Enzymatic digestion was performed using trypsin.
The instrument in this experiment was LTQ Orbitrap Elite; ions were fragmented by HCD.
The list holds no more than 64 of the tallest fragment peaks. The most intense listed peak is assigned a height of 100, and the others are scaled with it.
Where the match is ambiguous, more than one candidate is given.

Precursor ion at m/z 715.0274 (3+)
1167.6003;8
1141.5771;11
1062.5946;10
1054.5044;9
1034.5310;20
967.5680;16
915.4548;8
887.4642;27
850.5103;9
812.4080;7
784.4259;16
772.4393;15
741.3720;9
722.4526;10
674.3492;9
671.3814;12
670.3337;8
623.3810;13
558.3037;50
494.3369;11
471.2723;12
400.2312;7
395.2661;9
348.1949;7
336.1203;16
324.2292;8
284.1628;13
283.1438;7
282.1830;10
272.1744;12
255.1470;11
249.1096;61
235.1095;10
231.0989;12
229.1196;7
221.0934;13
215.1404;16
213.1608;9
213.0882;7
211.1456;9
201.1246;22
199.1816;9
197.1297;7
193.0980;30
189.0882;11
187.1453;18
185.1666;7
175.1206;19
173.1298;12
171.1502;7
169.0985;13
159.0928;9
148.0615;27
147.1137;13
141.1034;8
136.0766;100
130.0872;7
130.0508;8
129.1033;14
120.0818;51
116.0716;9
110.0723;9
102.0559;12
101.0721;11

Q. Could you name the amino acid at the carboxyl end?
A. R (arginine).

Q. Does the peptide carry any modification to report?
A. No, nothing to report.

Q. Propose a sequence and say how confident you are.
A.
  STLTTTINNYFDTISAQPR [90%]

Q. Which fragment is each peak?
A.
- y1+ +R, 175.1206
- y2+ +P, 272.1744
- y3+ +Q, 400.2312
- y4+ +A, 471.2723
- y5+ +S, 558.3037
- y6+ +I, 671.3814
- y7+ +T, 772.4393
- y8+ +D, 887.4642
- y9+ +F, 1034.5310
- b2+ +ST, 189.0882
- y2-NH3+, 255.1470
- b3-H2O+, 284.1628
- imm(Q), 101.0721
- imm(F), 120.0818
- imm(Y), 136.0766
Apparently also in the isolation window: APLLVEVQETVTE/2 at m/z 714.39, with y1+ 148.0615, b2+ 169.0985, y2+ 249.1096, b3+ 282.1830, b4+ 395.2661, b5+ 494.3369, b6+ 623.3810, b7+ 722.4526, b8+ 850.5103